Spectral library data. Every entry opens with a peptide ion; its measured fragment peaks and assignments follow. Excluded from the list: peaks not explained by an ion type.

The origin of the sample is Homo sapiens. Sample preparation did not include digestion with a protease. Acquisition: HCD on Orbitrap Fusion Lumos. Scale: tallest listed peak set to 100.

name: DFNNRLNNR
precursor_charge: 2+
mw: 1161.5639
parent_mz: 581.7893
mz_values: [112.087, 120.081, 158.093, 175.119, 235.108, 263.103, 272.136, 289.163, 377.145, 386.179, 393.721, 403.206, 442.230, 515.763, 516.292, 524.276, 572.782, 573.277, 647.288, 655.365, 760.373, 769.407, 874.419, 883.451, 960.460, 988.460]
intensity_values: [3, 3, 2, 8, 21, 6, 3, 2, 2, 2, 3, 6, 4, 6, 10, 100, 10, 46, 4, 3, 3, 7, 7, 14, 2, 10]
assignment: ["Imm-R-17", "Imm-F", "y1-17", "y1", "a2", "b2", "y2-17", "y2", "b3", "y3-17", "y6^2+", "y3", "y7-17^2+", "y8-17^2+", "y4", "y8^2+", "prec-18^2+", "prec-17^2+", "b5", "y5-17", "b6", "y6-17", "b7", "y7-17", "a8", "b8"]
Confidence: 0.99